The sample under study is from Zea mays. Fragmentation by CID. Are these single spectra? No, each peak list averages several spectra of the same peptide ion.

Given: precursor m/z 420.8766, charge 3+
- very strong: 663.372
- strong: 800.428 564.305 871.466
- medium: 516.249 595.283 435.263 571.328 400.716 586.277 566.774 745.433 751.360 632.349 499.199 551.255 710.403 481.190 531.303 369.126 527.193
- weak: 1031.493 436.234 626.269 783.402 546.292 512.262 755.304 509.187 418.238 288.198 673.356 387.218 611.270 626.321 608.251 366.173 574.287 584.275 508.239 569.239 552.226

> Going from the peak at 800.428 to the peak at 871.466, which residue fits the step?
With a residue mass of 71.037, alanine (A) matches the gap of 71.038.

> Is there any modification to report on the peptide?
Yes, it bears carbamidomethylation on C4.

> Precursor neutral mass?
1259.608 Da = 3 × (m/z − 1.00728).

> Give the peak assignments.
663.372 y5+
800.428 y6+
564.305 y4+
871.466 y7+
516.249 y8++
595.283 y10++
435.263 y3+
400.716 y6++
586.277 y10-H2O++
566.774 y9++
369.126 int(C[+57.0215]AH)
1031.493 y8+
436.234 y7++
783.402 y6-NH3+
546.292 y4-H2O+
418.238 y3-NH3+
288.198 y2+
366.173 int(HVE)

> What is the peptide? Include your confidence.
AGTC[+57.0215]AHVEFLR
Probability: 99%

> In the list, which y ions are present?
y2, y3, y4, y5, y6, y7, y8, y9 and y10.

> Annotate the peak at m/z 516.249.
The ion y8++ accounts for m/z 516.249: the last 8 residues (CAHVEFLR), charge 2+.